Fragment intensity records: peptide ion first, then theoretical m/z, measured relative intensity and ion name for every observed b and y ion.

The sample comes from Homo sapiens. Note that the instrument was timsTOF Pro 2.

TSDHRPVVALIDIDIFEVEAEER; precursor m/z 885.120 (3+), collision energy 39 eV
433.204 | 94 [y3]
446.735 | 65 [b8^2]
482.254 | 90 [b9^2]
504.241 | 71 [y4]
504.735 | 74 [y8^2]
538.796 | 86 [b10^2]
595.338 | 73 [b11^2]
633.284 | 100 [y5]
652.852 | 75 [b12^2]
709.394 | 81 [b13^2]
732.352 | 45 [y6]
766.907 | 94 [b14^2]
789.388 | 57 [y13^2]
823.449 | 65 [b15^2]
861.395 | 50 [y7]
892.464 | 32 [b8]
896.983 | 26 [b16^2]
961.505 | 42 [b17^2]
963.501 | 40 [b9]
1008.463 | 40 [y8]
1011.039 | 67 [b18^2]
1075.560 | 45 [b19^2]
1076.585 | 8 [b10]
1121.547 | 56 [y9]
1189.669 | 51 [b11]
1236.574 | 48 [y10]
1304.696 | 33 [b12]
1349.658 | 81 [y11]
1464.685 | 9 [y12]
1645.891 | 29 [b15]

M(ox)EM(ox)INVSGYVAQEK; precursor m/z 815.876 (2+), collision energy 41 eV
277.085 | 38 [b2]
404.214 | 8 [y3]
424.121 | 17 [b3]
537.205 | 55 [b4]
651.248 | 82 [b5]
750.316 | 29 [b6]
794.404 | 7 [y7]
881.436 | 100 [y8]
980.505 | 32 [y9]
1094.548 | 51 [y10]
1207.632 | 70 [y11]
1484.640 | 31 [b13]

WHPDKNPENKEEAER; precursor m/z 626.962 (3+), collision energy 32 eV
324.146 | 64 [b2]
504.241 | 51 [y4]
551.262 | 45 [y9^2]
623.802 | 67 [b10^2]
633.284 | 17 [y5]
761.379 | 37 [y6]
778.363 | 90 [b6]
778.371 | 100 [y13^2]
846.900 | 53 [y14^2]
875.416 | 38 [b7]
875.422 | 32 [y7]
1004.464 | 37 [y8]
1101.517 | 30 [y9]
1215.560 | 20 [y10]
1343.655 | 12 [y11]

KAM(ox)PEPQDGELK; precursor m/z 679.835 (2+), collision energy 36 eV
347.175 | 73 [b3]
573.270 | 76 [b5]
786.399 | 54 [y7]
1012.495 | 100 [y9]
1099.472 | 28 [b10]
1212.557 | 24 [b11]

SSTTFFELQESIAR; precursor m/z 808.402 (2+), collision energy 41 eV
446.272 | 60 [y4]
703.373 | 37 [y6]
816.457 | 43 [y7]
913.430 | 100 [b8]
945.500 | 46 [y8]
1092.568 | 67 [y9]
1239.637 | 57 [y10]

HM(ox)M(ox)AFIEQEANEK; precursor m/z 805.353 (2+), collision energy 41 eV
285.102 | 66 [b2]
390.198 | 100 [y3]
461.235 | 41 [y4]
503.174 | 63 [b4]
718.337 | 53 [y6]
763.327 | 60 [b6]
847.379 | 28 [y7]
892.369 | 93 [b7]
960.463 | 48 [y8]
1020.428 | 23 [b8]
1107.532 | 35 [y9]
1149.470 | 87 [b9]
1178.569 | 49 [y10]
1220.507 | 28 [b10]
1325.604 | 21 [y11]
1472.640 | 22 [y12]

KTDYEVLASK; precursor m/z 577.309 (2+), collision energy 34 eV
234.145 | 77 [y2]
305.182 | 40 [y3]
345.177 | 25 [b3]
418.266 | 68 [y4]
508.240 | 68 [b4]
517.334 | 45 [y5]
637.283 | 30 [b5]
646.377 | 72 [y6]
736.351 | 71 [b6]
809.440 | 63 [y7]
849.435 | 100 [b7]
920.472 | 49 [b8]
924.467 | 85 [y8]
1007.504 | 67 [b9]
1025.515 | 58 [y9]

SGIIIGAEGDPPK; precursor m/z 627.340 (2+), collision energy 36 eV
244.166 | 100 [y2]
258.145 | 77 [b3]
341.218 | 33 [y3]
456.245 | 76 [y4]
713.346 | 51 [y7]
770.368 | 71 [y8]
883.452 | 10 [y9]
996.536 | 48 [y10]

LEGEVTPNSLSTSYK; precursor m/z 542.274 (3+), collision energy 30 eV
549.277 | 70 [y10^2]
585.288 | 77 [y5]
663.333 | 80 [y12^2]
756.365 | 100 [y14^2]
927.442 | 77 [b9]
1097.547 | 38 [y10]

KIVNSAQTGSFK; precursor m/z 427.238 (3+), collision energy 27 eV
294.181 | 51 [y2]
341.255 | 54 [b3]
381.213 | 67 [y3]
438.235 | 49 [y4]
455.298 | 16 [b4]
539.282 | 100 [y5]
542.330 | 49 [b5]
613.367 | 61 [b6]
667.341 | 54 [y6]
738.378 | 59 [y7]